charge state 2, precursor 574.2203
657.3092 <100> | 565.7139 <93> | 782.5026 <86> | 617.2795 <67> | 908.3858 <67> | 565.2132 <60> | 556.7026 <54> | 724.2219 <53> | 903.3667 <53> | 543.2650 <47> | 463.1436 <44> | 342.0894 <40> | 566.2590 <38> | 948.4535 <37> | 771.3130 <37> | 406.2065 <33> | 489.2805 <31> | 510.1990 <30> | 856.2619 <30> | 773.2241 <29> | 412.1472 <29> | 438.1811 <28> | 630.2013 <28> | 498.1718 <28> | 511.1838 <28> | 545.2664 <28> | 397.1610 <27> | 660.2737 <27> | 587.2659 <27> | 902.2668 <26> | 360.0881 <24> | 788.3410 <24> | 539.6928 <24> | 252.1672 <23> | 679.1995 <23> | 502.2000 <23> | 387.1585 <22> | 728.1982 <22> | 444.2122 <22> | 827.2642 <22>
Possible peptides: {"EDDMNHC(cam)VK": 0.99}
Theoretical neutral mass: 1146.4434 Da
Mass error: -15.1 ppm
Explained intensity: 40%
Bond coverage: 6 of 8
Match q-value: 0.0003
Residues the ladder does not order: E1-D2, V8-K9
Labelled peaks:
ion	m/z
b(3)-H2O	342.0894
internal HC(cam)V	397.1610
y(3)	406.2065
internal DMNH	498.1718
y(4)	543.2650
precursor-H2O++	565.2132
precursor-NH3++	565.7139
y(5)	657.3092
b(6)-H2O	724.2219
y(6)-NH3	771.3130
y(6)	788.3410
b(7)	902.2668
y(7)	903.3667

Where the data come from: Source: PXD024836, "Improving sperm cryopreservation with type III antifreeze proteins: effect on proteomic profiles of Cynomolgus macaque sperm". Experimental condition: organism: Macaca fascicularis; material: sperm. Proteins were subjected to digestion with trypsin. What were the spectra measured on? timsTOF Pro.